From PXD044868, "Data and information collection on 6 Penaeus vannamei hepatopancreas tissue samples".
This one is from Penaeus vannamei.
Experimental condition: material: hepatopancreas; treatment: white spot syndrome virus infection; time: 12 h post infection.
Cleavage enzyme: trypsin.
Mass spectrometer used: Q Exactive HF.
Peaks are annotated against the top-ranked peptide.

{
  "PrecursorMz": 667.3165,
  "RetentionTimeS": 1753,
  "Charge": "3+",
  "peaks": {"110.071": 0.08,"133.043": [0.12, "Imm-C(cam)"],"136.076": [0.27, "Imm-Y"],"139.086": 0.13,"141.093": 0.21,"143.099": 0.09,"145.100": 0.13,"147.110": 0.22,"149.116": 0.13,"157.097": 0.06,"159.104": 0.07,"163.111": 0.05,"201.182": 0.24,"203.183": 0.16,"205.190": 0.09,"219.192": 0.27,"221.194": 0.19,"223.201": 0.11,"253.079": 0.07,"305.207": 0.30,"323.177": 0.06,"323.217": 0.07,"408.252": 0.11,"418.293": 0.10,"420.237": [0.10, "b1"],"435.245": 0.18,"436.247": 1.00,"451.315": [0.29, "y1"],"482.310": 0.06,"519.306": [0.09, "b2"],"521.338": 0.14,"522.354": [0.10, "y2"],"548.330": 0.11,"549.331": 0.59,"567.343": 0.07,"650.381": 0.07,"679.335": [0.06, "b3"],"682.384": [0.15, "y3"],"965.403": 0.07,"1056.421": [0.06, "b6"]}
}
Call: [iTRAQ8plex]-DVC[Carbamidomethyl]GC[Carbamidomethyl]C[Carbamidomethyl]YVC[Carbamidomethyl]AK[iTRAQ8plex]
Estimated confidence: firm
Theoretical neutral mass: 1998.9245 Da
Explained intensity: 19%
Cleavages seen: 7 of 10
Species: Penaeus vannamei
Observed mass: 1998.928 Da
Residues whose order the peaks leave open: G4-C6, Y7-V8